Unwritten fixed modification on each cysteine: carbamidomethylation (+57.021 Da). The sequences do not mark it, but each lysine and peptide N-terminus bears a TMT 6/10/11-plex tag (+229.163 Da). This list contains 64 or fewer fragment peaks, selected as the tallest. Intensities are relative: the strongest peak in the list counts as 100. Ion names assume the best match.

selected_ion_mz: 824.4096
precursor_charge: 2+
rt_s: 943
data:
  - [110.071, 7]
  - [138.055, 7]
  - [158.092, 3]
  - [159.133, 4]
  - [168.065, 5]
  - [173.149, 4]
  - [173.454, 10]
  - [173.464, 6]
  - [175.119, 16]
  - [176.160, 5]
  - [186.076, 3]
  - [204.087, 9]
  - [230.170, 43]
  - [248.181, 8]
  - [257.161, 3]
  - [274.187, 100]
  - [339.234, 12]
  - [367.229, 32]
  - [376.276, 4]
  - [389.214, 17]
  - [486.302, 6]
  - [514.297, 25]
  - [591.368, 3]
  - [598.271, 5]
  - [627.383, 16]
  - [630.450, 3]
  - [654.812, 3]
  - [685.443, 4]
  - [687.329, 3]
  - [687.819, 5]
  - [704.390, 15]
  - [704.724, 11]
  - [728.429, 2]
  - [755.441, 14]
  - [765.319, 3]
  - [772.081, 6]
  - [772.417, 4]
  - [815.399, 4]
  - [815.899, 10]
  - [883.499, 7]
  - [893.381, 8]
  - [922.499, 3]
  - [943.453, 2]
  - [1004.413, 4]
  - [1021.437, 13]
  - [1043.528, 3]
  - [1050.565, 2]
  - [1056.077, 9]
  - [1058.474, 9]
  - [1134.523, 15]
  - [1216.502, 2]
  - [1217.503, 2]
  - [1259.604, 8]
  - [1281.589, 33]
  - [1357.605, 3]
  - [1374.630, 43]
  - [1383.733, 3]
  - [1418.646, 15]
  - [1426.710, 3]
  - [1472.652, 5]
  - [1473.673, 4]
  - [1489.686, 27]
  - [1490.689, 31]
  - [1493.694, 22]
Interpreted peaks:
y1 +R 175.119
y2 +V 274.187
y3 +D 389.214
y6 +CTD 765.319
y7 +Q 893.381
y8 +Q 1021.437
y9 +I 1134.523
y10 +F 1281.589
b1 +H 367.229
b2 +F 514.297
b3 +I 627.383
b4 +Q 755.441
b5 +Q 883.499
b6 +C 1043.528
b8 +TD 1259.604
b9 +D 1374.630
b9^2 687.819
y1-NH3 158.092
y2-NH3 257.161
y8-NH3 1004.413
b9-NH3 1357.605
a1 339.234
a2 486.302
p-H2O^2 815.399
p-NH3^2 815.899
imm(H) 110.071
whole tag 230.170
Call: HFIQQCTDDVR [0.99]
Molecular formula: C67[13C]4H111N20[15N]O22S; Calculated monoisotopic mass: 1646.8038 Da; Share of listed intensity explained: 63%; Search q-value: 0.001; From protein: Coactosin-like protein (COTL1, Q14019); Taxon: Homo sapiens; Residues the ladder does not order: T7-D8

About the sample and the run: Sample from Homo sapiens. Conditions of this sample: material: sperm from semen; clinical group: normal. Enzymatic digestion was performed using trypsin. The spectra come from Orbitrap Fusion, and fragmentation was by HCD.